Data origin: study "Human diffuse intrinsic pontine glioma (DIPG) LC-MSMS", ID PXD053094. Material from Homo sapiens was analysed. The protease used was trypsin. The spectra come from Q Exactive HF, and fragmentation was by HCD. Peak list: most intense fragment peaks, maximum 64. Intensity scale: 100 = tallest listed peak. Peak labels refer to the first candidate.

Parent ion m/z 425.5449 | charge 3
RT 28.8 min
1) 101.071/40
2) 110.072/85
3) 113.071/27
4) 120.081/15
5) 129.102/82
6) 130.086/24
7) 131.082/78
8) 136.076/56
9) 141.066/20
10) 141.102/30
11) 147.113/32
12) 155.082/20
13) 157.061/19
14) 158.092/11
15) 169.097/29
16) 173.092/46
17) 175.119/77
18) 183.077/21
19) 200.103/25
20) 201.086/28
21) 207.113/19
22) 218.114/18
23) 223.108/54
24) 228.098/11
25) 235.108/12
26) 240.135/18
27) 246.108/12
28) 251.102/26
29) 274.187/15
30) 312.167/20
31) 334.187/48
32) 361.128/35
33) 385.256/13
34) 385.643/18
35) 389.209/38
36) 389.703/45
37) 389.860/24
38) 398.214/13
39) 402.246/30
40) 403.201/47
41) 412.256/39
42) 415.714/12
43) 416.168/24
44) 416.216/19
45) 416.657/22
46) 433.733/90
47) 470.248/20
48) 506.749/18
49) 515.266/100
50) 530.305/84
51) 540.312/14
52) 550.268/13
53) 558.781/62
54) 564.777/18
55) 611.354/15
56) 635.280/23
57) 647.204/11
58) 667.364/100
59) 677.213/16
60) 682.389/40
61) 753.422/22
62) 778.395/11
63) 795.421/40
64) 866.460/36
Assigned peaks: 175.119 is y1 | 274.187 is y2 | 402.246 is y3 | 530.305 is y4 | 667.364 is y5 | 334.187 is y5++ | 795.421 is y6 | 398.214 is y6++ | 866.460 is y7 | 433.733 is y7++ | 515.266 is y8++ | 558.781 is y9++ | 246.108 is b2 | 158.092 is y1-NH3 | 778.395 is y6-NH3 | 389.703 is y6-NH3++ | 506.749 is y8-NH3++ | 550.268 is y9-NH3++ | 228.098 is b2-H2O | 131.082 is a1 | 218.114 is a2 | 200.103 is int AQ | 207.113 is int YA-CO | 223.108 is int SY-CO | 235.108 is int YA | 251.102 is int SY | 101.071 is imm. Q | 110.072 is imm. H | 136.076 is imm. Y
Match: (cam)-TSYAQHQQVR
Confidence in the match: probable
Modifications: carbamidomethylation on the N-terminus
Molecular formula: C53H83N19O18
Theoretical neutral mass: 1273.6163 Da
Precursor error: -2.7 ppm
Intensity explained: 58%
Bonds covered: 9 of 9
From protein: Small ribosomal subunit protein eS1 (RPS3A, P61247)
Species: Homo sapiens
Measured neutral mass: 1273.613 Da